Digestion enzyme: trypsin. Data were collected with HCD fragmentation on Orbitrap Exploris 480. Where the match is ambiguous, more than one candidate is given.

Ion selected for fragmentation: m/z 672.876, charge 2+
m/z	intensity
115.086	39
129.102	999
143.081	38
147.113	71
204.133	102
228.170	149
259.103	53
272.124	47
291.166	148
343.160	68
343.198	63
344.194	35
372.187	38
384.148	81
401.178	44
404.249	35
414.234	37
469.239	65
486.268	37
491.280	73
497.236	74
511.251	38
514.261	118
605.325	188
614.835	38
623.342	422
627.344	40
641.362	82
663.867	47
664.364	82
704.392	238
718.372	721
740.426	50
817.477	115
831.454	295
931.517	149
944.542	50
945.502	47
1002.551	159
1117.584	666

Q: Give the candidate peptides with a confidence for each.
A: VKDANLVNSLSGK (99%)

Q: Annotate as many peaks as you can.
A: y1-H2O 129.102, y1 147.113, y2 204.133, b2 228.170, y3 291.166, b3 343.198, y4 404.249, b4 414.234, y5 491.280, b5-NH3 511.251, y6 605.325, y12-NH3^2 614.835, y12^2 623.342, b6 641.362, precursor-H2O^2 663.867, precursor-NH3^2 664.364, y7 704.392, b7 740.426, y8 817.477, y9 931.517, y10 1002.551, y11 1117.584
Another precursor seems to contribute: AASGNIIPSSTGAAK/2 at m/z 672.85, with b2 143.081, b5 401.178, b6 514.261, b7 627.344, y8 718.372, y9 831.454, y10 944.542